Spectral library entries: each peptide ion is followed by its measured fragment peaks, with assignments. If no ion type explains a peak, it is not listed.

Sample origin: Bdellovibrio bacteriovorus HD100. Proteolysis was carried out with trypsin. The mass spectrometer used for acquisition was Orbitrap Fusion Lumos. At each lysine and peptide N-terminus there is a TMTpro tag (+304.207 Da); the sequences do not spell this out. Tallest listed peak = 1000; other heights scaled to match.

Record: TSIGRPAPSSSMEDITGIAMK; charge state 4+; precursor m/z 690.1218
201.122|27 (internal-SI)
305.215|88 (whole tag)
376.116|27 (internal-MED)
451.320|424 (y1)
494.300|70 (b7²⁺)
582.360|392 (y2)
586.339|51 (b9²⁺)
653.397|345 (y3)
673.373|168 (b11²⁺)
738.892|160 (b12²⁺)
766.482|40 (y4)
803.414|130 (b13²⁺)
823.502|73 (y5)
860.927|1000 (b14²⁺)
917.470|138 (b15²⁺)
967.993|49 (b16²⁺)
968.497|74 (b16²⁺+i)
987.498|62 (b17-H2O²⁺)
988.000|99 (b17-H2O²⁺+i)
996.503|264 (b17²⁺)
Conf.: 99%

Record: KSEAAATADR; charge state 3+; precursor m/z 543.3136
175.119|1000 (y1)
273.118|124 (y2-NH3)
288.120|62 (internal-SEA)
305.215|99 (whole tag)
344.156|68 (y3-NH3)
361.182|76 (y3)
369.262|75 (b1²⁺)
477.299|171 (b3²⁺)
512.819|268 (b4²⁺)
533.266|147 (y5)
537.309|109 (parent-H2O³⁺)
548.337|332 (b5²⁺)
583.853|337 (b6²⁺)
604.303|143 (y6)
625.375|85 (b7-H2O²⁺)
634.375|188 (b7²⁺)
660.890|72 (b8-H2O²⁺)
675.341|395 (y7)
727.411|361 (b9²⁺)
804.382|87 (y8)
891.416|420 (y9)
Conf.: 99%

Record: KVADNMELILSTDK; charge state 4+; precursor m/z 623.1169
233.096|12 (internal-ME-CO)
261.091|30 (internal-ME)
305.215|62 (whole tag)
369.262|10 (b1²⁺)
418.798|32 (b2²⁺)
451.319|208 (y1)
454.315|33 (b3²⁺)
511.828|163 (b4²⁺)
566.346|156 (y2)
568.849|298 (b5²⁺)
634.370|263 (b6²⁺)
667.395|108 (y3)
698.890|1000 (b7²⁺)
754.426|201 (y4)
755.432|619 (b8²⁺)
811.975|72 (b9²⁺)
818.440|15 (y12-H2O²⁺)
867.512|83 (y5)
Conf.: 99%

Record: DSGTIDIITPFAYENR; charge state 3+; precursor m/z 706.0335
120.080|93 (immonium F)
199.107|57 (internal-TP)
201.123|40 (internal-ID-CO)
215.138|53 (internal-TI)
217.133|89 (internal-PF-CO)
229.118|107 (internal-ID)
245.128|66 (internal-PF)
272.135|31 (y2-NH3)
289.162|102 (y2)
305.214|36 (whole tag)
316.164|64 (internal-PFA)
420.241|81 (b1)
448.715|85 (y7²⁺)
507.273|40 (b2)
564.294|103 (b3)
581.265|75 (y4)
637.345|36 (a4)
647.331|150 (b4-H2O)
652.303|173 (y5)
665.341|410 (b4)
760.413|28 (b5-H2O)
778.426|91 (b5)
799.372|135 (y6)
875.443|29 (b6-H2O)
879.399|43 (y7-NH3)
893.451|1000 (b6)
896.424|611 (y7)
997.472|225 (y8)
1006.534|222 (b7)
1110.555|121 (y9)
Conf.: 99%

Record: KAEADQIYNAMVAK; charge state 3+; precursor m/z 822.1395
305.214|47 (whole tag)
317.128|20 (internal-NAM)
349.150|43 (internal-YNA)
369.262|19 (b1²⁺)
451.319|306 (y1)
469.302|81 (b3²⁺)
504.820|52 (b4²⁺)
522.356|548 (y2)
562.333|566 (b5²⁺)
621.425|325 (y3)
626.362|1000 (b6²⁺)
682.904|596 (b7²⁺)
737.516|44 (b1)
752.465|254 (y4)
764.436|272 (b8²⁺)
816.463|75 (parent-NH3³⁺)
856.975|467 (b10²⁺)
913.980|28 (b11-NH3²⁺)
922.496|71 (b11²⁺)
937.540|164 (y6)
963.524|49 (b12-NH3²⁺)
972.033|38 (b12²⁺)
1100.608|142 (y7)
1123.659|71 (b5)
1213.687|25 (y8)
1251.718|78 (b6)
1324.720|20 (y9-NH3)
1341.750|25 (y9)
1364.804|40 (b7)
1527.852|27 (b8)
Conf.: 99%